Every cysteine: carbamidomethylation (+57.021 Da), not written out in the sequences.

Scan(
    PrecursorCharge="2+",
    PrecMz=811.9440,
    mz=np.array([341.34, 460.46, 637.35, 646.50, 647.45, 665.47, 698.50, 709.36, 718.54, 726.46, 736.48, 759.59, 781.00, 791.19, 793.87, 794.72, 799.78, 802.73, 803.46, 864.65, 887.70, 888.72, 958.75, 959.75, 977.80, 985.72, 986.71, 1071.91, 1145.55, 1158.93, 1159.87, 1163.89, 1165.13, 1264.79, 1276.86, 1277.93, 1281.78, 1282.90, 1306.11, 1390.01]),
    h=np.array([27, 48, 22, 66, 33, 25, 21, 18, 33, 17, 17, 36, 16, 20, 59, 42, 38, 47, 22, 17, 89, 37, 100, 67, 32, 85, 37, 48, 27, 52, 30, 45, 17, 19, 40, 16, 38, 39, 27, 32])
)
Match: TSEFSLAQLWIISK
Posterior probability: 0.99
PTMs: none
Calculated mass: 1621.8716 Da
Bond coverage: 10 of 13
Precursor neutral mass: 1621.873 Da
Residues whose order the peaks leave open: T1-E3, S13-K14
Marked peaks: y4 = 460.46, a6 = 637.35, y5 = 646.50, y5 iso1 = 647.45, b6 = 665.47, y12-H2O²⁺ = 709.36, b7 = 736.48, y6 = 759.59, p-H2O²⁺ = 802.73, b8 = 864.65, y7 = 887.70, y7 iso1 = 888.72, y8 = 958.75, y8 iso1 = 959.75, b9 = 977.80, y9 = 1071.91, y10 = 1158.93, y10 iso1 = 1159.87, b10 = 1163.89, b11 = 1276.86, b11 iso1 = 1277.93, y11 = 1306.11, b12 = 1390.01

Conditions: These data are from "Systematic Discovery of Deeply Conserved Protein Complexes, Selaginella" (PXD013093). The analysed material came from Selaginella moellendorffii. Proteins were subjected to digestion with trypsin. The mass spectrometer was Orbitrap Fusion Lumos. Fragment m/z values are accurate only to about 0.5.